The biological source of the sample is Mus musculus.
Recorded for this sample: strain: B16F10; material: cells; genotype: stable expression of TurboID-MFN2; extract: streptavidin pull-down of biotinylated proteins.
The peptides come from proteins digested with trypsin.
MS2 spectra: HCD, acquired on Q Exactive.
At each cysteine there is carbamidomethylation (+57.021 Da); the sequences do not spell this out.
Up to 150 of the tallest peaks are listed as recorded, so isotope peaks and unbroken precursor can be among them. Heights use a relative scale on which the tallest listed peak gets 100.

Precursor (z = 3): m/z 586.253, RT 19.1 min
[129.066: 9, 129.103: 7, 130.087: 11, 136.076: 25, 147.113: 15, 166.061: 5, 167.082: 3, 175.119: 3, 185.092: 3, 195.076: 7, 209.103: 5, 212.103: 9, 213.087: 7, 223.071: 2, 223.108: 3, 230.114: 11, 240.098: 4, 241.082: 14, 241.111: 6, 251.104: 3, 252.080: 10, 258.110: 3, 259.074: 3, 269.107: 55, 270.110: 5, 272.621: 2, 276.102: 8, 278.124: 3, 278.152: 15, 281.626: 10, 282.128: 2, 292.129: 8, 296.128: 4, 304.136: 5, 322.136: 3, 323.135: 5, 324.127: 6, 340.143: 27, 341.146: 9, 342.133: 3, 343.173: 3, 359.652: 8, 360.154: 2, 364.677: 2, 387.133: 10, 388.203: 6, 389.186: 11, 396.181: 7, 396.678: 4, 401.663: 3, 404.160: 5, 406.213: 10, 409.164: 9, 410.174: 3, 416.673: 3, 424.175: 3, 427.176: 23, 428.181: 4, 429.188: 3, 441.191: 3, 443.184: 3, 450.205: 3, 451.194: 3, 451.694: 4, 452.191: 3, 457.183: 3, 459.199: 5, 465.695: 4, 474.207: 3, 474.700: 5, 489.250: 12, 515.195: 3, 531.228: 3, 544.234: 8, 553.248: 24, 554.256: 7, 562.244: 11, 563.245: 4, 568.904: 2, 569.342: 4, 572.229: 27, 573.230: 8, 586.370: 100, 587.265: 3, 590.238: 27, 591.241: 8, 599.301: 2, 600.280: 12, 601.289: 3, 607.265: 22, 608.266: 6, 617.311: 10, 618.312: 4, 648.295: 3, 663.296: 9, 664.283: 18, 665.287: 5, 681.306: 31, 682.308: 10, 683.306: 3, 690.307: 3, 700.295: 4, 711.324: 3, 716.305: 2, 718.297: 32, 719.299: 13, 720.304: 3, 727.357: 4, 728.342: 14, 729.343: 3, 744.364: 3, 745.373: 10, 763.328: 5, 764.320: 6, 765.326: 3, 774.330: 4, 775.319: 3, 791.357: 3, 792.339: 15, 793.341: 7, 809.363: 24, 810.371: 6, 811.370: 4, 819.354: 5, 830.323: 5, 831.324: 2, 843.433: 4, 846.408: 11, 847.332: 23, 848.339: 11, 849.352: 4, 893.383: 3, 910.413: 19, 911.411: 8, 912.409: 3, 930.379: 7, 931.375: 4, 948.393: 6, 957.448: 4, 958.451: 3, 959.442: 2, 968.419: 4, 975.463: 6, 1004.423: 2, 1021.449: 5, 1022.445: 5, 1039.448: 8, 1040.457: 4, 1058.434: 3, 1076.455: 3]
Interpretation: MHASYQETQQM[Oxidation]QMK (prob. 0.99)
Formula: C71H113N21O25S3
Monoisotopic mass: 1755.7379 Da
Share of listed intensity explained: 63%
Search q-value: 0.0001
From protein: Kinectin (Ktn1, Q61595)
Residues: 397-410
Precursor neutral mass: 1755.737 Da
Interpreted peaks: [(129.103, "y1-H2O"), (130.087, "y1-NH3"), (136.076, "imm. Y"), (147.113, "y1"), (209.103, "internal-HA"), (212.103, "internal-TQ-H2O"), (223.108, "internal-SY-CO"), (230.114, "internal-TQ"), (240.098, "internal-QE-H2O"), (241.111, "a2"), (251.104, "internal-SY"), (258.110, "internal-QE"), (269.107, "b2"), (270.110, "b2 isotope"), (276.102, "internal-QM[Oxidation]"), (278.152, "y2"), (292.129, "internal-YQ"), (322.136, "b3-H2O"), (340.143, "b3"), (341.146, "b3 isotope"), (359.652, "b6^2"), (360.154, "b6^2 isotope"), (388.203, "y3-H2O"), (389.186, "y3-NH3"), (404.160, "internal-QQM[Oxidation]"), (406.213, "y3"), (409.164, "b4-H2O"), (424.175, "b7^2"), (427.176, "b4"), (428.181, "b4 isotope"), (459.199, "internal-HASY"), (465.695, "b8-H2O^2"), (474.700, "b8^2"), (489.250, "y4-CH4SO"), (553.248, "y4"), (554.256, "y4 isotope"), (562.244, "a5"), (563.245, "a5 isotope"), (572.229, "b5-H2O"), (573.230, "b5-H2O isotope"), (590.238, "b5"), (591.241, "b5 isotope"), (617.311, "y5-CH4SO"), (618.312, "y5-CH4SO isotope"), (664.283, "y5-NH3"), (665.287, "y5-NH3 isotope"), (681.306, "y5"), (682.308, "y5 isotope"), (683.306, "y5 2nd isotope"), (690.307, "a6"), (700.295, "b6-H2O"), (718.297, "b6"), (719.299, "b6 isotope"), (720.304, "b6 2nd isotope"), (792.339, "y6-NH3"), (793.341, "y6-NH3 isotope"), (809.363, "y6"), (810.371, "y6 isotope"), (811.370, "y6 2nd isotope"), (830.323, "b7-NH3"), (831.324, "b7-NH3 isotope"), (847.332, "b7"), (848.339, "b7 isotope"), (893.383, "y7-NH3"), (910.413, "y7"), (911.411, "y7 isotope"), (912.409, "y7 2nd isotope"), (930.379, "b8-H2O"), (931.375, "b8-H2O isotope"), (948.393, "b8"), (975.463, "y8-CH4SO"), (1021.449, "y8-H2O"), (1022.445, "y8-H2O isotope"), (1039.448, "y8"), (1040.457, "y8 isotope"), (1058.434, "b9-H2O"), (1076.455, "b9")]